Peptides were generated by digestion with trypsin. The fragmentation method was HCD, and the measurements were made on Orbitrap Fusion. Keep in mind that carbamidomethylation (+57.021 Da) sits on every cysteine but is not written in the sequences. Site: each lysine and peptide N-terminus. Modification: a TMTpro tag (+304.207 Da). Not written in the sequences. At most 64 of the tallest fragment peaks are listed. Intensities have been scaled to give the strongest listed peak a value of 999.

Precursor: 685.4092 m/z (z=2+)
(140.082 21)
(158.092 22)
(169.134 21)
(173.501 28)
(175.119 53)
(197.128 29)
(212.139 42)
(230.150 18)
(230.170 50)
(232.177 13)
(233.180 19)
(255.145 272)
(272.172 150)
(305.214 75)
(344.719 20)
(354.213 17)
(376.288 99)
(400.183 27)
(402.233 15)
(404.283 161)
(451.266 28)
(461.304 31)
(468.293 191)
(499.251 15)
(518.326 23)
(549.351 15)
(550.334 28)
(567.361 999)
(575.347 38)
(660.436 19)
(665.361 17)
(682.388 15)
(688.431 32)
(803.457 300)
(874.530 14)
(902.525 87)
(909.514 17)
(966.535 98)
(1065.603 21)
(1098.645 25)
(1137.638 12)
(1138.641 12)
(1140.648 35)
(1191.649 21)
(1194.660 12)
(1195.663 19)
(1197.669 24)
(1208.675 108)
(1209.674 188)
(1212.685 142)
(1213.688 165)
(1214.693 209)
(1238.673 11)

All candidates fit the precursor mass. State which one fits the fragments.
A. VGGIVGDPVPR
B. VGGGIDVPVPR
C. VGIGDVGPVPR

Select B (VGGGIDVPVPR). Totals of matched b and y ions: 10 for A, 15 for B and 9 for C.

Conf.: very high
Explained peaks:
mz,ion
158.09,y1-NH3
169.13,int. VP-CO
175.12,y1
197.13,int. VP
255.15,y2-NH3
272.17,y2
305.21,cleaved tag
354.21,y3-NH3
376.29,a1
404.28,b1
451.27,y4-NH3
461.30,b2
468.29,y4
518.33,b3
550.33,y5-NH3
567.36,y5
575.35,b4
660.44,a5
665.36,y6-NH3
682.39,y6
688.43,b5
803.46,b6
874.53,a7
902.53,b7
909.51,y9
966.54,y10
1098.65,b9